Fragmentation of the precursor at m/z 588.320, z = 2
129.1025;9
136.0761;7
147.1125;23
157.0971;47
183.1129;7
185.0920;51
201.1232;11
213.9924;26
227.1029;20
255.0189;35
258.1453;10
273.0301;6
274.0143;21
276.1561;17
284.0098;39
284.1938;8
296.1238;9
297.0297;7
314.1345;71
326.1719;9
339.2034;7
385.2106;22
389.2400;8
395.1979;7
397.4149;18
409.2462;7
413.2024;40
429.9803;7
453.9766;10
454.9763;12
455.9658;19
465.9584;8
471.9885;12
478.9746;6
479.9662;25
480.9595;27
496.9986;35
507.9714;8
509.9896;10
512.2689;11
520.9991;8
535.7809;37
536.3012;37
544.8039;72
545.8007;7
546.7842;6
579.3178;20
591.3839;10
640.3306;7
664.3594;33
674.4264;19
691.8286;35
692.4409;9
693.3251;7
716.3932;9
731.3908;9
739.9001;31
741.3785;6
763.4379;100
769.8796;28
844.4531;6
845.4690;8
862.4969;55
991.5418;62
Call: SPEVVQFLQ[+0.9840]K
Estimated probability: 99%
Other possibilities: -
Intensity explained: 55%
Organism: Homo sapiens
Measured neutral mass: 1174.625 Da
Peak identities: 129.10 y1-H2O | 147.11 y1 | 157.10 a2 | 185.09 b2 | 227.10 int. PE | 258.15 y2-H2O | 276.16 y2 | 296.12 b3-H2O | 314.13 b3 | 326.17 int. PEV | 385.21 a4 | 389.24 y3 | 395.20 b4-H2O | 413.20 b4 | 512.27 b5 | 536.30 y4 | 544.80 y9 2+ | 579.32 precursor-H2O 2+ | 640.33 b6 | 664.36 y5 | 763.44 y6 | 845.47 y7-NH3 | 862.50 y7 | 991.54 y8

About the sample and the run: The biological source of the sample is Homo sapiens. Peptides were generated by digestion with trypsin. Method used for fragmentation: HCD.